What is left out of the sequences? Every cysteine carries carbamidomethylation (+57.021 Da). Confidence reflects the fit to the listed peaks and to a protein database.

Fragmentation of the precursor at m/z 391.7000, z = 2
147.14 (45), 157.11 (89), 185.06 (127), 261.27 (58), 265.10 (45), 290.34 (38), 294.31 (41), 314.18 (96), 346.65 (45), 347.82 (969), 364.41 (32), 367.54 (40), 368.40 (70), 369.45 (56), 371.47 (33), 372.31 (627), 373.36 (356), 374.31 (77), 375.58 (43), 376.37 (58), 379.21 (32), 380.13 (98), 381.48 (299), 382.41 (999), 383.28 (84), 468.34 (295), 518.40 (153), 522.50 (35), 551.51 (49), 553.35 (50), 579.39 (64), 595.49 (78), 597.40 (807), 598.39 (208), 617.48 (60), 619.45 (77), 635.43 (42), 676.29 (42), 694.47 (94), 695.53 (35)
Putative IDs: {"FISSSLE": "70%"}
Ion assignments: 347.82 y3 or b3; 382.41 prec-18^2

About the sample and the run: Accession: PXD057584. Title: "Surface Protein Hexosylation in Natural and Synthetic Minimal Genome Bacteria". Species in the dataset: Mycoplasmoides genitalium G37 and Mycoplasma mycoides subsp. capri str. GM12. Experimental condition: strain: JCVI-Syn3A; material: membrane-enriched cell fraction; genotype: synthetic minimal genome; medium: SP4 medium with 3 mg/mL maltose; time: stationary phase; extract: trypsin/Lys-C digest, C18 cleanup. Protein digestion was performed with trypsin. Data were collected on LTQ Orbitrap Velos Pro. Fragment tolerance: 0.5 m/z.